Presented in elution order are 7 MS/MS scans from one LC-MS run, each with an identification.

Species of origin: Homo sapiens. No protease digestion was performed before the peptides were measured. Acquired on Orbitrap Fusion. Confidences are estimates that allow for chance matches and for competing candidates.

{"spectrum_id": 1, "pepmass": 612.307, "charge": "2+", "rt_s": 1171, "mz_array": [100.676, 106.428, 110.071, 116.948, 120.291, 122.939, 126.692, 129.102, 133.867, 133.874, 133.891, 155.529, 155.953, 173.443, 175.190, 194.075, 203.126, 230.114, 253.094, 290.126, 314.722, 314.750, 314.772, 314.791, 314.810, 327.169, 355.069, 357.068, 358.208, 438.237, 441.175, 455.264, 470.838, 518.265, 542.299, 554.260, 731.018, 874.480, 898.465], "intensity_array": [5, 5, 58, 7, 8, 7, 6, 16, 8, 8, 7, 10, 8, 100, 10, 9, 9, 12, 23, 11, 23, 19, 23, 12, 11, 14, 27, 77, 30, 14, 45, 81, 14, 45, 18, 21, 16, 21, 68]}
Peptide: STHDLQSPPNK
Conf.: confident
Modifications: none
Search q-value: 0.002
From protein: Regulator of G-protein signaling 3 (RGS3, P49796)
Protein's organism: Homo sapiens
Peak identities: y3 = 358.208, y4 = 455.264, y5 = 542.299, y8 = 898.465, y9++ = 518.265, b4 = 441.175, b5 = 554.260, y1-H2O = 129.102, y4-NH3 = 438.237, y6-NH3++ = 327.169, internal HD = 253.094, immonium H = 110.071

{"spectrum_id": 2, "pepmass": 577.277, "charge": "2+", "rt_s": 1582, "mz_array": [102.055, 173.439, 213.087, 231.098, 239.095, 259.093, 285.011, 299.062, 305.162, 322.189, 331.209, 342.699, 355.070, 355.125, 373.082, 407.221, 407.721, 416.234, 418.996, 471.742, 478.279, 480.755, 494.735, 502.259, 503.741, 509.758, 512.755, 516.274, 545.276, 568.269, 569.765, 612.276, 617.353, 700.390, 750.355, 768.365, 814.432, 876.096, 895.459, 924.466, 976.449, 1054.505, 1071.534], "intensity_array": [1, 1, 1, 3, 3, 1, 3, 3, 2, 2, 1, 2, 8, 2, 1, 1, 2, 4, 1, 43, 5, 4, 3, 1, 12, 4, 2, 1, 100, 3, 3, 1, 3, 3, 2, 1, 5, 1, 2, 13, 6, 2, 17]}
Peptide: EENM[+15.9949]RGVRF
Conf.: fairly confident
Modifications: oxidation on M4
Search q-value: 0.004
From protein: Elongation factor 2 (EEF2, P13639)
Protein's organism: Homo sapiens
Peak identities: y2 = 322.189, y4 = 478.279, y7 = 895.459, y8++ = 512.755, b2 = 259.093, b8++ = 494.735, y2-NH3 = 305.162, y5-NH3 = 617.353, y8-CH4SO++ = 480.755, b3-H2O = 355.125, b5-CH4SO = 612.276, b7-CH4SO = 768.365, b8-CH4SO = 924.466, a1 = 102.055, a2 = 231.098, p-CH4SO++ = 545.276, p-H2O++ = 568.269

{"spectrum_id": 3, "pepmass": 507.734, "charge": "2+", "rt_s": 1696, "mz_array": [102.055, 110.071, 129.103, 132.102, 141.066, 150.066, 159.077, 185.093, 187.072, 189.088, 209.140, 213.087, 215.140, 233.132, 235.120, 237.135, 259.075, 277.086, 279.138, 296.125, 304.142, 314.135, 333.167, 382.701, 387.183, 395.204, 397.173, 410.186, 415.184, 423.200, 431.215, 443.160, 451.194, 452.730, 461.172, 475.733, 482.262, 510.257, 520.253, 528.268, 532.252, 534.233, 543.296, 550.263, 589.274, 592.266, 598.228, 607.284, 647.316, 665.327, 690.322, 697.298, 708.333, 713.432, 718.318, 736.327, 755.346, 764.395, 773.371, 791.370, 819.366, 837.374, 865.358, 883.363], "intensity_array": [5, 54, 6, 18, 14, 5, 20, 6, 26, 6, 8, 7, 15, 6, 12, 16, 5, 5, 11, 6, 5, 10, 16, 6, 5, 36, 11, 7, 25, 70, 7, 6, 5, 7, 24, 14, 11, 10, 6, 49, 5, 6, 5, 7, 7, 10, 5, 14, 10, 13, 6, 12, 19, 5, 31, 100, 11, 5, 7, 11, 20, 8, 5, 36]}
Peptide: GEVHPSEM[+15.9949]I
Conf.: confident
Modifications: oxidation on M8
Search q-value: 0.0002
From protein: DNA-dependent protein kinase catalytic subunit (PRKDC, P78527)
Protein's organism: Homo sapiens
Peak identities: y1 = 132.102, y2 = 279.138, y5 = 592.266, b2 = 187.072, b4 = 423.200, b5 = 520.253, b6 = 607.284, b7 = 736.327, b8 = 883.363, y2-CH4SO = 215.140, y4-CH4SO = 431.215, y5-CH4SO = 528.268, y6-CH4SO = 665.327, y7-CH4SO = 764.395, b6-H2O = 589.274, b7-H2O = 718.318, b8-CH4SO = 819.366, b8-H2O = 865.358, a2 = 159.077, a4 = 395.204, a7 = 708.333, p-CH4SO++ = 475.733, internal PS = 185.093, internal VH-CO = 209.140, internal HP = 235.120, internal VH = 237.135, internal EM[+15.9949]-H2O = 259.075, internal EM[+15.9949] = 277.086, internal PSE-H2O = 296.125, internal PSE = 314.135, internal HPSE = 451.194, internal PSEM[+15.9949] = 461.172, immonium E = 102.055, immonium H = 110.071

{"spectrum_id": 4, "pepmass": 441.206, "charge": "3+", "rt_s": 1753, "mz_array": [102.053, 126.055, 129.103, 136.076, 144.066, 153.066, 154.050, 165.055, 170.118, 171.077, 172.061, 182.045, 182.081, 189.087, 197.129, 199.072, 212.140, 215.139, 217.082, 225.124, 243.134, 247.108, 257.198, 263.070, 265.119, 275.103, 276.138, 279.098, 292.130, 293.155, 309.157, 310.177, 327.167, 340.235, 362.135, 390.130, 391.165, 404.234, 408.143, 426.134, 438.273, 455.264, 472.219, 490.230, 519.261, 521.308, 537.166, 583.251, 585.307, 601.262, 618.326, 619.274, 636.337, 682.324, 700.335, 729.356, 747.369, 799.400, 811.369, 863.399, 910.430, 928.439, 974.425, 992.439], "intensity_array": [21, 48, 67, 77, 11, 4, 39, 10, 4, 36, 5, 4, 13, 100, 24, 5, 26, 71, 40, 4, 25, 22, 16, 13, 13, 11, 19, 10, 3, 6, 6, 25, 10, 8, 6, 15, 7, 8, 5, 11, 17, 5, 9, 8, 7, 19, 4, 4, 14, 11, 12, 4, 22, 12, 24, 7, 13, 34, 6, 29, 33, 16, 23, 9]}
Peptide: SELEYDM[+15.9949]KKY
Conf.: confident
Modifications: oxidation on M7
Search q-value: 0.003
From protein: Condensin-2 complex subunit D3 (NCAPD3, P42695)
Protein's organism: Homo sapiens
Peak identities: y1 = 182.081, y2 = 310.177, y3 = 438.273, y4 = 585.307, y4++ = 293.155, y5 = 700.335, y6 = 863.399, y7 = 992.439, b2 = 217.082, y4-CH4SO = 521.308, y5-CH4SO = 636.337, y5-H2O = 682.324, y6-CH4SO = 799.400, y7-CH4SO = 928.439, y7-H2O = 974.425, b2-H2O = 199.072, a2 = 189.087, internal EYD-H2O = 390.130, internal DM[+15.9949]K = 391.165, internal M[+15.9949]KK = 404.234, internal EYD = 408.143, internal YDM[+15.9949] = 426.134, internal DM[+15.9949]KK = 519.261, immonium Y = 136.076

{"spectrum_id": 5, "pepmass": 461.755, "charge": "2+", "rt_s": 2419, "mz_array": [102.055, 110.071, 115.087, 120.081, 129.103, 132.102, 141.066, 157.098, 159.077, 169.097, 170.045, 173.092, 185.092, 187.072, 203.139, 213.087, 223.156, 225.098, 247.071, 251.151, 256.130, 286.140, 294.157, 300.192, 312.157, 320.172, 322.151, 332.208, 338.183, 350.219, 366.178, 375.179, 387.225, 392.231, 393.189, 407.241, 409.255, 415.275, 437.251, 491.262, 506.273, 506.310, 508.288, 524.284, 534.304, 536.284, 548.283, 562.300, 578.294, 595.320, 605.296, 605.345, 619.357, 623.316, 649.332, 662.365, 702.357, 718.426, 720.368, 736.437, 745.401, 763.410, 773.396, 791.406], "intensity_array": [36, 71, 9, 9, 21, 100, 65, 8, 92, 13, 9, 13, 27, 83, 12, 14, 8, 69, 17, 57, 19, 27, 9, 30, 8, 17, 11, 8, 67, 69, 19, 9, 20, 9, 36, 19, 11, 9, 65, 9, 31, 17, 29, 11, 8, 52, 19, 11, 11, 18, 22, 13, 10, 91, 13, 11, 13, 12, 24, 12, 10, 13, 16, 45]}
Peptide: GEVLHSPAI
Conf.: confident
Modifications: none
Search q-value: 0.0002
From protein: Ceramide kinase (CERK, Q8TCT0)
Protein's organism: Homo sapiens
Peak identities: y1 = 132.102, y2 = 203.139, y3 = 300.192, y4 = 387.225, y5 = 524.284, y7 = 736.437, b2 = 187.072, b3 = 286.140, b5 = 536.284, b6 = 623.316, b7 = 720.368, b8 = 791.406, y5-H2O = 506.273, y6-H2O = 619.357, y7-H2O = 718.426, b7-H2O = 702.357, b8-H2O = 773.396, a2 = 159.077, a5 = 508.288, a6 = 595.320, a8 = 763.410, internal SP-CO = 157.098, internal PA = 169.097, internal SP = 185.092, internal LH-CO = 223.156, internal HS = 225.098, internal LH = 251.151, internal SPA = 256.130, internal LHS-H2O = 320.172, internal HSP = 322.151, internal LHS = 338.183, internal VLH = 350.219, internal HSPA = 393.189, internal VLHS = 437.251, immonium E = 102.055, immonium H = 110.071

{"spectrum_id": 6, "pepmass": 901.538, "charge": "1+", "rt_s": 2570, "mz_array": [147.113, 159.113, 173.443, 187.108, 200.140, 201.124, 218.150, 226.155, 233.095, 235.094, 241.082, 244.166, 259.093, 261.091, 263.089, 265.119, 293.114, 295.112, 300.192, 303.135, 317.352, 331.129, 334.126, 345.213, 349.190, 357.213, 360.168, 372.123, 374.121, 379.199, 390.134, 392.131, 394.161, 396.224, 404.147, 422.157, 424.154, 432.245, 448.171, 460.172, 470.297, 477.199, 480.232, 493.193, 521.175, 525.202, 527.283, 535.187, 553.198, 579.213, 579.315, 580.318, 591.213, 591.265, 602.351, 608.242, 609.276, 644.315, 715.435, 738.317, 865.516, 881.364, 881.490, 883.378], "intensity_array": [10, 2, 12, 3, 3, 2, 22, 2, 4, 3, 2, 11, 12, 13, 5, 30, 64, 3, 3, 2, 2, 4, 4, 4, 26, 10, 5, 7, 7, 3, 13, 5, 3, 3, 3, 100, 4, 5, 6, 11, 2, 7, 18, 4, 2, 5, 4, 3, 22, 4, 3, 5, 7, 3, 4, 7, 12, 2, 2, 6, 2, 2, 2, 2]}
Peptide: SVLGISTPK
Conf.: fairly confident
Modifications: none
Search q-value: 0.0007
From protein: Protein FAM177A1 (FAM177A1, Q8N128)
Protein's organism: Homo sapiens
Peak identities: y1 = 147.113, y2 = 244.166, y3 = 345.213, y4 = 432.245, y6 = 602.351, y7 = 715.435, b2 = 187.108, b3 = 300.192, b4 = 357.213, b5 = 470.297, y2-H2O = 226.155, a2 = 159.113

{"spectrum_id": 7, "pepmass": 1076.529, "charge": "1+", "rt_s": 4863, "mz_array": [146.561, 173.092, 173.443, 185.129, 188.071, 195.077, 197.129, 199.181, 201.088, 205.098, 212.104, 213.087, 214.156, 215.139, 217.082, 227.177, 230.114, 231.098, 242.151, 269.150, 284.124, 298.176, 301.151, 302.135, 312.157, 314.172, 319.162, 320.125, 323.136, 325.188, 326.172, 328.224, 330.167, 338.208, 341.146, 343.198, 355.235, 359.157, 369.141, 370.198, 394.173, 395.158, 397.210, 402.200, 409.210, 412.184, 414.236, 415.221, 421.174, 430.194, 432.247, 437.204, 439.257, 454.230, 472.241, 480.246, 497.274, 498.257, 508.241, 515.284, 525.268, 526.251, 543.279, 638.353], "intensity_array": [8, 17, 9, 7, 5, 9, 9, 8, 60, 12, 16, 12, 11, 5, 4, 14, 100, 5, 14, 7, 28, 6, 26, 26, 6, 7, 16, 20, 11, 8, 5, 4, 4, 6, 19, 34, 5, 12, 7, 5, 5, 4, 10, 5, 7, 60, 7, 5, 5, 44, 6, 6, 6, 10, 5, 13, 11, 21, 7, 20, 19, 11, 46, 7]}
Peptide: AETQILTDW
Conf.: confident
Modifications: none
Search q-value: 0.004
From protein: Transcriptional adapter 3 (TADA3, O75528)
Protein's organism: Homo sapiens
Peak identities: y1 = 205.098, y2 = 320.125, y3 = 421.174, b2 = 201.088, b3 = 302.135, b4 = 430.194, b5 = 543.279, b4-H2O = 412.184, b5-H2O = 525.268, b5-NH3 = 526.251, b6-H2O = 638.353, a2 = 173.092, a4 = 402.200, a5 = 515.284, internal LTD-H2O = 312.157, internal TQI-H2O = 325.188, internal ILT = 328.224, internal LTD = 330.167, internal ETQ-H2O = 341.146, internal TQI = 343.198, internal QIL = 355.235, internal ETQ = 359.157, internal ETQI = 472.241